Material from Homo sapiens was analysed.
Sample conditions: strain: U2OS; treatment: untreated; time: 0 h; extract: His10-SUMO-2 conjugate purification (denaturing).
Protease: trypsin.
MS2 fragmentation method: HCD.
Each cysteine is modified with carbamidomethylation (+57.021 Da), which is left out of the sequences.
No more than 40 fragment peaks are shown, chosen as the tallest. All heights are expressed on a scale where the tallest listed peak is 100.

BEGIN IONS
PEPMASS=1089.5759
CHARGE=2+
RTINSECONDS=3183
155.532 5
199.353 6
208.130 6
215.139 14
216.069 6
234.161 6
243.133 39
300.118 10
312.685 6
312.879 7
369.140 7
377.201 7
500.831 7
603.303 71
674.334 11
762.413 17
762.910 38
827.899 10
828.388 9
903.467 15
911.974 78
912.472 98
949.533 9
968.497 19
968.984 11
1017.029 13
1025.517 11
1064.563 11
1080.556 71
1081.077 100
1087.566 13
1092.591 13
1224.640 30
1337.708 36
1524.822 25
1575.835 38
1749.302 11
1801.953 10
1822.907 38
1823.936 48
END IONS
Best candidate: ELLPSDSVLHGRISAPETEK - 90%
PTMs: none
Theoretical neutral mass: 2177.1328 Da
Mass error: +2.0 ppm
Matched intensity: 73%
Bonds covered: 9 of 19
Protein match: Zinc finger protein 827 (ZNF827, Q17R98)
Species: Homo sapiens
Assignments:
215.14  a2+
243.13  b2+
300.12  int PSD
377.20  y3+
603.30  y5+
674.33  y6+
762.41  y14++
903.47  y17-NH3++
911.97  y17++
912.47  y17++ 13C
968.50  y18++
1080.56  precursor-H2O++
1081.08  precursor-NH3++
1087.57  y10+
1224.64  y11+
1337.71  y12+
1575.84  b15+
1801.95  b17+
1822.91  y17+